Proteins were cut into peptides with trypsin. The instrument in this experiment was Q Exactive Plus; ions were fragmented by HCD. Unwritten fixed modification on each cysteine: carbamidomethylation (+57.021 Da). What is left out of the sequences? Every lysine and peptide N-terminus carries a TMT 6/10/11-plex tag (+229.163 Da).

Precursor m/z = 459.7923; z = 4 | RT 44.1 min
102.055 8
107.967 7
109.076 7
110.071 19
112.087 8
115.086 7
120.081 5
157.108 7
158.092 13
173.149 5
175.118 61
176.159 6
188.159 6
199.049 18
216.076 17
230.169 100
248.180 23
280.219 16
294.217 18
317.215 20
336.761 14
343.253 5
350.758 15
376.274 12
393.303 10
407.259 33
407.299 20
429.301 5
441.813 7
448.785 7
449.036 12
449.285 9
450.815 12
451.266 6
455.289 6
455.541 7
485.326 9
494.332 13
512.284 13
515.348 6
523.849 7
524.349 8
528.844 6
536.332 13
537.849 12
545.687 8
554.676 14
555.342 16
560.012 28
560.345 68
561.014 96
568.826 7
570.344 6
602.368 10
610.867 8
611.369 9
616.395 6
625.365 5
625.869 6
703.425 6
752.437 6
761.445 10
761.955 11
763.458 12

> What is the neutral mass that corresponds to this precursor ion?
The expression (m/z − 1.00728) × 4 evaluates to 1835.140 Da.

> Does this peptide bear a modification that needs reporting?
Negative.

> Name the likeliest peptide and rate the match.
KLLSSSETKR
Conf.: secure, 99%

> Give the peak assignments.
m/z 102.055: immonium E
m/z 112.087: immonium R-NH3
m/z 157.108: y_1-H2O
m/z 158.092: y_1-NH3
m/z 175.118: y_1
m/z 230.169: tag ion
m/z 294.217: b_1²⁺
m/z 317.215: y_3²⁺
m/z 350.758: b_2²⁺
m/z 407.299: b_3²⁺
m/z 441.813: b_4-H2O²⁺
m/z 450.815: b_4²⁺
m/z 455.289: prec-H2O⁴⁺
m/z 455.541: prec-NH3⁴⁺
m/z 485.326: b_5-H2O²⁺
m/z 494.332: b_5²⁺
m/z 512.284: y_7²⁺
m/z 515.348: y_2-NH3
m/z 528.844: b_6-H2O²⁺
m/z 537.849: b_6²⁺
m/z 554.676: b_9³⁺
m/z 568.826: y_8²⁺
m/z 602.368: b_7²⁺
m/z 616.395: y_3-NH3
m/z 625.365: y_9²⁺
m/z 625.869: y_9²⁺+i

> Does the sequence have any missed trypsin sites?
2, located after K1 and K9.

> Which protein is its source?
Metastasis-associated protein MTA1 (Mta1, Q8K4B0), residues 670 to 679.

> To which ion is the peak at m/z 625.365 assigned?
m/z 625.365 is due to y_9²⁺, that is, the last 9 residues (LLSSSETKR), charge 2+.